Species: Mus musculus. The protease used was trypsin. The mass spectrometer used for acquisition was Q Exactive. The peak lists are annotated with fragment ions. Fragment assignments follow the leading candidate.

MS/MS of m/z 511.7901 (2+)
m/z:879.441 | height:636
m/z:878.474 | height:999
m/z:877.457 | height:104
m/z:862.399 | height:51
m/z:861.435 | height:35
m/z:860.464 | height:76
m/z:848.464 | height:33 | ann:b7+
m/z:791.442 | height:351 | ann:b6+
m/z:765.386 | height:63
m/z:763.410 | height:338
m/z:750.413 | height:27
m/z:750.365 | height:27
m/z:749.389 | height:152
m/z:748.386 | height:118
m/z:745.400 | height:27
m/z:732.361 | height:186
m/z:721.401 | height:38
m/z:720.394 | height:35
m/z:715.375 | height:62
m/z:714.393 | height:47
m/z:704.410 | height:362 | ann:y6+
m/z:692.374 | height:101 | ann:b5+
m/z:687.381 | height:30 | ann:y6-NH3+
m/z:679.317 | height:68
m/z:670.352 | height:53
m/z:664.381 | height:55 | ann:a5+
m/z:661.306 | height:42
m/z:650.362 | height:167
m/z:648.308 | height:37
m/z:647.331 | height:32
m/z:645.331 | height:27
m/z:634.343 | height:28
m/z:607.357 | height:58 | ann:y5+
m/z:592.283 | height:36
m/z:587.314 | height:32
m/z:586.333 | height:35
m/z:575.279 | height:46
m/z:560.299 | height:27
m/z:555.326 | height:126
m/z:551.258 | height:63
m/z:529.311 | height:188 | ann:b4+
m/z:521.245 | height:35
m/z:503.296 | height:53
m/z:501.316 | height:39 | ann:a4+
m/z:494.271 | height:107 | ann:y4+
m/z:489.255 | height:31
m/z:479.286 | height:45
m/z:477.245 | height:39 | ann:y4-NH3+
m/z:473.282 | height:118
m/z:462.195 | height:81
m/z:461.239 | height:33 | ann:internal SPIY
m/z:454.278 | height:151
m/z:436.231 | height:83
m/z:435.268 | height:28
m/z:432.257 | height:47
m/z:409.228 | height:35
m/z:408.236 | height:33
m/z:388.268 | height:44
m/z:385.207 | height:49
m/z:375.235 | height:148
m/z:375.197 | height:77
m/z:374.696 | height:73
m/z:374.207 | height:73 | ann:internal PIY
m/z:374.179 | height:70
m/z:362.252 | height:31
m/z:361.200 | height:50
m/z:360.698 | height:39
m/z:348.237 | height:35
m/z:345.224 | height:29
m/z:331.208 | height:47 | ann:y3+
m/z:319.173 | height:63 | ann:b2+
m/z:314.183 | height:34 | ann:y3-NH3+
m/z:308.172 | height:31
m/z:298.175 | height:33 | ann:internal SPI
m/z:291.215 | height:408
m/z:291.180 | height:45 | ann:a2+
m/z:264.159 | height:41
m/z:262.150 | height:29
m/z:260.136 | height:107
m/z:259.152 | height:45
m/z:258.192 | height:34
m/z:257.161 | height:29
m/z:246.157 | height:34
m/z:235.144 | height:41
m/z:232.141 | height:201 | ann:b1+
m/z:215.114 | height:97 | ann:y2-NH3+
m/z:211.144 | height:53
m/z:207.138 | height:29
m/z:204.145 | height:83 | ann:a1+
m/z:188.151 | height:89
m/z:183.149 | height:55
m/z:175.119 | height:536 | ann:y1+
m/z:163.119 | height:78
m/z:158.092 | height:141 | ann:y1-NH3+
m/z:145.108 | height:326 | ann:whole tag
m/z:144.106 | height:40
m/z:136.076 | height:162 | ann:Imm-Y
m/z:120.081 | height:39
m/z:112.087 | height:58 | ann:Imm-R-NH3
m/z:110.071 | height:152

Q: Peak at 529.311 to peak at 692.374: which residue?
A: The spacing comes out at 163.063. That corresponds to tyrosine (Y), residue mass 163.063.

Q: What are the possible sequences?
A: [+144.1021]-SSPIYVGR (0.99)

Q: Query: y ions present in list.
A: y1, y3, y4, y5 and y6.